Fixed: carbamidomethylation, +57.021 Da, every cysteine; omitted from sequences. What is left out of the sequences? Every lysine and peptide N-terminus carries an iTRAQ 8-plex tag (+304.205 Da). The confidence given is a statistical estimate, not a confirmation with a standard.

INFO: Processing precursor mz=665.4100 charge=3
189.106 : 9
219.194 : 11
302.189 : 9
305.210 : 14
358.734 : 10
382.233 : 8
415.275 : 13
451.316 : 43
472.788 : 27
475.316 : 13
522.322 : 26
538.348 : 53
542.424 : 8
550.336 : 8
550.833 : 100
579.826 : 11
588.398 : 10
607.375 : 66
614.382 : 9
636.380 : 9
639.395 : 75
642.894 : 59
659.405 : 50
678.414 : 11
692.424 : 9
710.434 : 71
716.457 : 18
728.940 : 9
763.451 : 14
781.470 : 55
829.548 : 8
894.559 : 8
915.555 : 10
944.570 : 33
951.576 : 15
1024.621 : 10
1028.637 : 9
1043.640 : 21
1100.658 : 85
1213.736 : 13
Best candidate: GILQLDVGLAATSK
How sure: very high, 99%
Modified residues: only the fixed ones
Molecular formula: C75[13C]14H156N22[15N]2O26
Calculated monoisotopic mass: 1993.2033 Da
Matched intensity: 59%
Bonds covered: 12 of 13
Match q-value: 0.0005
Neutral mass: 1993.208 Da
Annotated peaks: 451.316 -> y1+, 538.348 -> y2+, 639.395 -> y3+, 710.434 -> y4+, 781.470 -> y5+, 894.559 -> y6+, 951.576 -> y7+, 475.316 -> b2+, 588.398 -> b3+, 716.457 -> b4+, 829.548 -> b5+, 944.570 -> b6+, 1043.640 -> b7+, 1100.658 -> b8+, 1213.736 -> b9+, 692.424 -> y4-H2O+, 763.451 -> y5-H2O+, 382.233 -> y5-H2O++, 659.405 -> parent-H2O+++, 305.210 -> whole tag

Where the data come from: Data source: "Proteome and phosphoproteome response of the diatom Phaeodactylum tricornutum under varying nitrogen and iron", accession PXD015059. The sample originates from Phaeodactylum tricornutum. The sample: material: cells. Proteins were cut into peptides with trypsin. The instrument in this experiment was LTQ Orbitrap Velos.